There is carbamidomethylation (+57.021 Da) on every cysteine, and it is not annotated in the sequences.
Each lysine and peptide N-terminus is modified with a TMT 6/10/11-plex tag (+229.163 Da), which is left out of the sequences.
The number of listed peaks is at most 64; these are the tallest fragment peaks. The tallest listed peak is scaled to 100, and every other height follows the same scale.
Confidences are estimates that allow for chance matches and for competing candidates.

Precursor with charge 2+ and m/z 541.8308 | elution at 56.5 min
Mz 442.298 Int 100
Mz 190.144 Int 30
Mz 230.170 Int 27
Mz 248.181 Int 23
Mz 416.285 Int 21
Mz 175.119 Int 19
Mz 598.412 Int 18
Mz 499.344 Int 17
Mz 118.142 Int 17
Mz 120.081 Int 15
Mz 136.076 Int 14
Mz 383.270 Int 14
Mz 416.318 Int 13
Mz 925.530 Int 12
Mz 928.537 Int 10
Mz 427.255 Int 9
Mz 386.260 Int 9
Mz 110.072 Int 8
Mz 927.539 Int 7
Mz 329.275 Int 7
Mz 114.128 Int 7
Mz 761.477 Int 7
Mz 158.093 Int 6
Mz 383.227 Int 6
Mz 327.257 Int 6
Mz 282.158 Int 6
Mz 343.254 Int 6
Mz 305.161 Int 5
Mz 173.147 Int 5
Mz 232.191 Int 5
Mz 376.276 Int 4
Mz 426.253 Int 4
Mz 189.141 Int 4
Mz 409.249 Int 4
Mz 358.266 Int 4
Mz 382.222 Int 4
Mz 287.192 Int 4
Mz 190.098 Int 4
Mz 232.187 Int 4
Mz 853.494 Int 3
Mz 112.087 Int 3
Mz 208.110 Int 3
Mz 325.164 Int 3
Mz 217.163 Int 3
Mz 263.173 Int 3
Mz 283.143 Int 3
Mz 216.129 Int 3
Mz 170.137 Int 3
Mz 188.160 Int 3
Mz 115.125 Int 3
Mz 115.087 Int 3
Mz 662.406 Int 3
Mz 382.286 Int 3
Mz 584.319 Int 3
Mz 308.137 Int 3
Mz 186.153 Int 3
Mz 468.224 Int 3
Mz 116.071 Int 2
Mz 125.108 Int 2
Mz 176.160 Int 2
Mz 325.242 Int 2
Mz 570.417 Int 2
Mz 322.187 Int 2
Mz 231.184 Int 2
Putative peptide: GVIVYFR, 0.99
Modified residues: only the fixed ones
Chemical formula: C50[13C]4H84N11[15N]O11
Monoisotopic mass: 1081.6487 Da
Mass error: -1.5 ppm
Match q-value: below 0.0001
Measured neutral mass: 1081.647 Da
Residues the ladder does not order: none
Fragment ions:
y1 +R: 175.119
y2 +F: 322.187
y4 +VY: 584.319
b1 +G: 287.192
b2 +V: 386.260
b3 +I: 499.344
b4 +V: 598.412
b5 +Y: 761.477
y1-NH3: 158.093
y2-NH3: 305.161
y3-NH3: 468.224
a2: 358.266
a4: 570.417
imm(R-NH3): 112.087
imm(F): 120.081
imm(Y): 136.076
tag ion: 230.170

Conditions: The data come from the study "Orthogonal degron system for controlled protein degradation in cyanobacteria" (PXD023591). The material is from Synechococcus elongatus PCC 7942 = FACHB-805. The sample: strain: PCC 7942; method: TMT labelling, nanoLC-MS/MS Q Exactive HF-X, HCD DDA; mixed conditions: uninduced, 2 h induced, 4 h induced degron system (3 replicates each). Protein cleavage by trypsin.